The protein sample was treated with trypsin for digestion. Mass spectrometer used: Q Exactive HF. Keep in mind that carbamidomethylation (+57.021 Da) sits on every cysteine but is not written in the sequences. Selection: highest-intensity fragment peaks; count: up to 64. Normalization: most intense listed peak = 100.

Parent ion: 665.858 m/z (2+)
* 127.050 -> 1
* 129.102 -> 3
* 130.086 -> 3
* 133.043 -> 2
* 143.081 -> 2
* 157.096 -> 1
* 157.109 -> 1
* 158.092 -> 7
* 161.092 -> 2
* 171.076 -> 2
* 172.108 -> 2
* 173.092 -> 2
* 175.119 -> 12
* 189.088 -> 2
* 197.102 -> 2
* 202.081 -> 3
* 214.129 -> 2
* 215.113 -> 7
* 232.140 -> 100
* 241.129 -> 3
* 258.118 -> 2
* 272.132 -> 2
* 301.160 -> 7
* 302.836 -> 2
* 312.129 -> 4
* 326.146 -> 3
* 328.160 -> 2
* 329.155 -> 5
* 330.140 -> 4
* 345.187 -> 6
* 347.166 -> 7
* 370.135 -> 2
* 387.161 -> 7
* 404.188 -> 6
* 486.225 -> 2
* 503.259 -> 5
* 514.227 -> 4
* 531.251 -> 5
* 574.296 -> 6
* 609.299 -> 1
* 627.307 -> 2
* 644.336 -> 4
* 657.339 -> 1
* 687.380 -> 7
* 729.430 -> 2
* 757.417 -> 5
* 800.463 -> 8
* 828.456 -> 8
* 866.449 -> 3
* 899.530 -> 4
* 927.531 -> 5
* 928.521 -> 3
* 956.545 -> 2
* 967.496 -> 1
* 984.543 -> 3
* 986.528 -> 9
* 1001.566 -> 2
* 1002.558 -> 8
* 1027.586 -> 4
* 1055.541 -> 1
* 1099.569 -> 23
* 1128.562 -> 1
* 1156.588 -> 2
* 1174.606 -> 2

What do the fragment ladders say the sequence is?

Taking the precursor at m/z 665.858 with its charge of 2+, we get a neutral mass of 1329.701 Da.

y series from the C-terminal end, starting value H2O + H+ (19.018):
y1 175.119: +156.101 = R
y2 232.140: +57.021 = G
y3 347.166: +115.026 = maybe D
y4 404.188: +57.022 = G
y5 503.259: +99.071 = V
y6 574.296: +71.037 = A
y7 687.380: +113.084 = L/I
y8 800.463: +113.083 = L/I
y? 986.528: +186.065 = a gap, perhaps W, or A + D, or E + G
Spacing between the final y ion and MH+: 344.18 = a gap, not read here

The b-ion series, read from the N-terminus, with a start of 1.007 (one proton):
b2 189.088: +188.081 = a gap, perhaps G + M, or S + T
b3 345.187: +156.099 = R
b? 531.251: +186.064 = a gap, perhaps W, or A + D, or E + G
b? 644.336: +113.085 = L/I
b? 757.417: +113.081 = L/I
b? 828.456: +71.039 = A
b? 927.531: +99.075 = V
b? 984.543: +57.012 = G
b? 1099.569: +115.026 = maybe D
b? 1156.588: +57.019 = G
The last b ion falls 156.11 short of MH+ minus water, which corresponds to R

Reading, N- to C-terminus: {188.081}R{186.064}LLAVG{115.026}GR (unresolved stretches are given as masses). Each L may be isoleucine.

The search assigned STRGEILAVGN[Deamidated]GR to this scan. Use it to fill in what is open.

ST weighs 188.080, for the gap of 188.081.
GE weighs 186.064, for the gap of 186.064.
N[Deamidated] weighs 115.027, for the gap of 115.026.
Whole peptide: calculated 1329.700 Da, measured 1329.701.

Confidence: confident, 99%
Peak identities: {"int. VG-CO": 129.102, "int. VG": 157.096, "y1-H2O+": 157.109, "y1-NH3+": 158.092, "a2+": 161.092, "b2-H2O+": 171.076, "y1+": 175.119, "b2+": 189.088, "y2-H2O+": 214.129, "y2-NH3+": 215.113, "y2+": 232.140, "b3-NH3+": 328.160, "y3-H2O+": 329.155, "y3-NH3+": 330.140, "b3+": 345.187, "y3+": 347.166, "y4-NH3+": 387.161, "y4+": 404.188, "y5-NH3+": 486.225, "y5+": 503.259, "b5-NH3+": 514.227, "b5+": 531.251, "y6+": 574.296, "b6-NH3+": 627.307, "b6+": 644.336, "precursor-NH3++": 657.339, "y7+": 687.380, "b7+": 757.417, "y8+": 800.463, "b8+": 828.456, "a9+": 899.530, "b9+": 927.531, "a10+": 956.545, "b10+": 984.543, "y10+": 986.528, "b11+": 1099.569, "b12+": 1156.588}